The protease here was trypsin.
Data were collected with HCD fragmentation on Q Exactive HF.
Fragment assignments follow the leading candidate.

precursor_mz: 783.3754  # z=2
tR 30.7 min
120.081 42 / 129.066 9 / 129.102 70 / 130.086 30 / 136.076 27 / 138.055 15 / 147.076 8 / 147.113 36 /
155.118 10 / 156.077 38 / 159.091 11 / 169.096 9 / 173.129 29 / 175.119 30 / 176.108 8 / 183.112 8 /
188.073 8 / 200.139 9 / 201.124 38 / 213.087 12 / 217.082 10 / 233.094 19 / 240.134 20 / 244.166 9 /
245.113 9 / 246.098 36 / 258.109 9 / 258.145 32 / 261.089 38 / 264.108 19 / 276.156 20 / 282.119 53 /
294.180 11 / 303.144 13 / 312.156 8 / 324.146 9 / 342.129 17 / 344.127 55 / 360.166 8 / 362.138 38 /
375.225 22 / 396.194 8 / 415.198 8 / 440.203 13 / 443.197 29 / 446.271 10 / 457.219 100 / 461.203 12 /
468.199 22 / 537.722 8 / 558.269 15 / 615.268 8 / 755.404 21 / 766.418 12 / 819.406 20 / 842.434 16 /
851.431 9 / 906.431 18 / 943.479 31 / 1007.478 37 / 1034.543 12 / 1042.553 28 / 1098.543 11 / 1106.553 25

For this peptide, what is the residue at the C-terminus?
Lysine (K)

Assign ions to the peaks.
y1 +K 147.113 | y2 +E 276.156 | y3 +V 375.225 | y9 1098.543 | b3 +GSH 282.119 | b4 +W 468.199 | b5 +F 615.268 | y1-H2O 129.102 | y1-NH3 130.086 | y2-H2O 258.145 | b3-H2O 264.108 | b9-H2O++ 537.722 | a4 440.203 | F immonium 120.081 | W immonium 159.091

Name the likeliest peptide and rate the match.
{"GSHWFTM[+15.9949]QTVVEK": "99%"}

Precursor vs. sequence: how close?
The theoretical m/z is 783.3745, which gives an error of +1.2 ppm.

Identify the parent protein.
UDP-glucuronosyltransferase 1A7 (Ugt1a7, Q6ZQM8), residues 35 to 47; it is shared, with other genes numbering 1.